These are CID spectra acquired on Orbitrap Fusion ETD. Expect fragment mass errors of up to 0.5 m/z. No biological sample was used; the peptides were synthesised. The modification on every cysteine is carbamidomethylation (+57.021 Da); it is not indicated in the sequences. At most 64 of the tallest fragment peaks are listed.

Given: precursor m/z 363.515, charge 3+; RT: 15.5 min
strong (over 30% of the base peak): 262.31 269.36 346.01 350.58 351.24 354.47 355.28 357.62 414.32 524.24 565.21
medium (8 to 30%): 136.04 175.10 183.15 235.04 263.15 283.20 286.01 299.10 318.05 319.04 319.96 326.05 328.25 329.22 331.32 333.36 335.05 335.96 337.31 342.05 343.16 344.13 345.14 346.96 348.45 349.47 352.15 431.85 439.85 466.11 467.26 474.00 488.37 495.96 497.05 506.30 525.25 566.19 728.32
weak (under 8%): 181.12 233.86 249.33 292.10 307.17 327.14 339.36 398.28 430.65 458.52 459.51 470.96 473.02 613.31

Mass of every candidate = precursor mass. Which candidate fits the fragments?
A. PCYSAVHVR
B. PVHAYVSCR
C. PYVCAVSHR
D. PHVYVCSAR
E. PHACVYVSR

E (PHACVYVSR). b and y ions matched in the spectrum: 3 for A, 4 for B, 4 for C, 7 for D and 12 for E.

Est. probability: 99%
Peak labels:
precursor-H2O+++: 357.62
y2+ or y4++: 262.31
b5+: 565.21
y4+: 524.24
b7++: 414.32
y3-H2O+: 343.16
imm(Y): 136.04
y1+: 175.10
b4+: 466.11
b5++: 283.20
b5+ iso1: 566.19
y4+ iso1: 525.25
b2+: 235.04
b6+: 728.32
y3++: 181.12
b4++: 233.86